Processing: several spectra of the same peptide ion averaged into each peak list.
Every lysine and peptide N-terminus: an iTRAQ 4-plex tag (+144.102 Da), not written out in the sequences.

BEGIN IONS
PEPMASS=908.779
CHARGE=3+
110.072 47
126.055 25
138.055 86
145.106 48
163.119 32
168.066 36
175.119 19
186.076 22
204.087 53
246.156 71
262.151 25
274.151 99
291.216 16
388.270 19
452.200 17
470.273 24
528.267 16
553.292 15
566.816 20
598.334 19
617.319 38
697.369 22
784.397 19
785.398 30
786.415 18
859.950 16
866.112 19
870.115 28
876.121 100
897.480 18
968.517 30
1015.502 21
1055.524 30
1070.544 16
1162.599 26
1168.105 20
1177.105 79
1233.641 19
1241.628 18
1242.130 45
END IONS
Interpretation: EPVQGEIAHQPLQPTGPS(ph)SRESR
ID confidence: 40%
Other contenders: EPVQGEIAHQPLQPTGPSS(ph)RESR, probability 40%; EPVQGEIAHQPLQPT(ph)GPSSRESR, probability 15%; EPVQGEIAHQPLQPTGPSSRES(ph)R, probability 10%
Same sequence; the site is what is uncertain.
Peaks accounted for (best match): imm. H = 110.072; whole tag = 145.106; y1 = 175.119; a1 = 246.156; y2 = 262.151; b1 = 274.151; b3 = 470.273; y10-H3PO4++ = 528.267; b9++ = 553.292; b4 = 598.334; b10++ = 617.319; y13-H3PO4++ = 697.369; b6 = 784.397; b13++ = 786.415; precursor-H3PO4+++ = 876.121; b7 = 897.480; b8 = 968.517; y10-H3PO4 = 1055.524; y22-H3PO4++ = 1177.105; b10 = 1233.641

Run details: Sample organism: Mus musculus. Tandem mass spectra were obtained by HCD.